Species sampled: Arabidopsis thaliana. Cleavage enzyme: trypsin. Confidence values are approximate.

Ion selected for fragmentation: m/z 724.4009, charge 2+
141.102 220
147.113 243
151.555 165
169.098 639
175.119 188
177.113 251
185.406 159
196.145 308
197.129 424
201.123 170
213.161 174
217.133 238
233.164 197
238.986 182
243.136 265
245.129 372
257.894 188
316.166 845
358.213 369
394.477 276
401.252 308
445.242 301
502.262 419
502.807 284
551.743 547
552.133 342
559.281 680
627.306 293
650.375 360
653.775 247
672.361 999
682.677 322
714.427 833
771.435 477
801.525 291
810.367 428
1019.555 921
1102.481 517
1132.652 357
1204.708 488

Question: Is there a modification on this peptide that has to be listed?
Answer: No.

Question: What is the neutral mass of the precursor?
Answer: It comes to 1446.787 Da, via (m/z − 1.00728) × 2.

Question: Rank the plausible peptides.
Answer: APFITFVLGGPGSGK, probability 99%

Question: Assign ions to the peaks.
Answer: a2 (141.102), y1 (147.113), b2 (169.098), b3 (316.166), internal-PFI (358.213), y5 (445.242), y6 (502.262), y7 (559.281), y8 (672.361), y9 (771.435), y11 (1019.555), y12 (1132.652)

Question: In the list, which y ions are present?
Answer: y1, y5, y6, y7, y8, y9, y11 and y12.